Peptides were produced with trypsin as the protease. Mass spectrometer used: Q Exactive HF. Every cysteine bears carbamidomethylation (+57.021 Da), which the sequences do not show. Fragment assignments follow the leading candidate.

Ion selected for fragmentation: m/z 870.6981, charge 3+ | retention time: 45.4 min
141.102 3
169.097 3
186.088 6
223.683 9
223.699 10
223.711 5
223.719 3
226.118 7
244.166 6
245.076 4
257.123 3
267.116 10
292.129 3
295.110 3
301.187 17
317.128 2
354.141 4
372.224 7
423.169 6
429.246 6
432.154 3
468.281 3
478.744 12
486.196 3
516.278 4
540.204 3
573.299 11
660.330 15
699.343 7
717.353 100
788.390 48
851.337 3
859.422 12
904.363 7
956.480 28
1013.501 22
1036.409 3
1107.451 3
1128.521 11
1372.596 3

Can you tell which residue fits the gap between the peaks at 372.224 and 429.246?
It works out to 57.022, which fits glycine (G) (residue mass 57.021).

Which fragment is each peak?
{"244.166": "y2", "301.187": "y3", "372.224": "y4", "429.246": "y5", "516.278": "y6", "573.299": "y7", "660.330": "y8", "717.353": "y9", "788.390": "y10", "859.422": "y11", "956.480": "y12", "478.744": "y12++", "1013.501": "y13", "1128.521": "y14", "1372.596": "y16", "295.110": "b2", "423.169": "b3", "851.337": "b9", "1036.409": "b12", "1107.451": "b13", "699.343": "y9-H2O", "904.363": "b10-H2O", "267.116": "a2", "141.102": "internal PA-CO", "169.097": "internal PA", "186.088": "internal QG", "226.118": "internal GPA", "245.076": "internal DE", "257.123": "internal QGA", "292.129": "internal YQ", "317.128": "internal GGAM"}

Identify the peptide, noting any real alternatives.
MYQGAGGDAAGGAMDEDGPAAGSGSGAGPK (99%)

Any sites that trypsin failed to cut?
The peptide contains none.

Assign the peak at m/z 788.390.
The ion y10 gives the peak at m/z 788.390; it corresponds to the last 10 residues (AGSGSGAGPK), charge 1+.